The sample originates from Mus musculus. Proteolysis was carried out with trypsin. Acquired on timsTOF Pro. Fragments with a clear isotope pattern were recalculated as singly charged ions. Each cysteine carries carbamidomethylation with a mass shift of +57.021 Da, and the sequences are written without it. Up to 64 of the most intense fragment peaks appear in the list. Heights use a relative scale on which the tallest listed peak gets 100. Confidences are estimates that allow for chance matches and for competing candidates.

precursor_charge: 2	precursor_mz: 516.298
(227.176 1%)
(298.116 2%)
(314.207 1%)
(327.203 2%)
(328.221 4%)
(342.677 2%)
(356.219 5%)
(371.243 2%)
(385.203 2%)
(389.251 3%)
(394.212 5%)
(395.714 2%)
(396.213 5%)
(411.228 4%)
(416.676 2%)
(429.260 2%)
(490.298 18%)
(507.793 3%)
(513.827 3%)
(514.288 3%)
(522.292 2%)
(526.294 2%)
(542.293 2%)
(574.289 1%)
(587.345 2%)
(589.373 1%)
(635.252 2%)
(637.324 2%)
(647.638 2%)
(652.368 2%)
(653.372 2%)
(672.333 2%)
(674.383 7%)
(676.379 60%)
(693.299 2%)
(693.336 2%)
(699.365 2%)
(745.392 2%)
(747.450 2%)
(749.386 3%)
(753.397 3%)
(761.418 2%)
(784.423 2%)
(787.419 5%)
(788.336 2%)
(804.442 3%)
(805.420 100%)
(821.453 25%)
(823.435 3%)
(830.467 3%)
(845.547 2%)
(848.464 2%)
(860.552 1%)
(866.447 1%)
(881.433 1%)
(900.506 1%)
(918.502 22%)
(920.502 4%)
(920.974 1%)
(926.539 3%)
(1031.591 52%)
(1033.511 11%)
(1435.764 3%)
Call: LLEWTK(hib)R (90%)
Elemental formula: C48H78N12O13
Calculated monoisotopic mass: 1030.5811 Da
Explained intensity: 65%
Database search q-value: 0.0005
Protein match: Leukocyte elastase inhibitor A (Serpinb1a, Q9D154)
Residues: 255-261
Residues whose order the peaks leave open: K6-R7
Ions assigned: 227.18 (b(2)) | 328.22 (a(3)) | 356.22 (b(3)) | 371.24 (y(2)-H2O) | 389.25 (y(2)) | 394.21 (y(5)-H2O^2+) | 490.30 (y(3)) | 542.29 (b(4)) | 676.38 (y(4)) | 805.42 (y(5)) | 918.50 (y(6)) | 1031.59 (parent)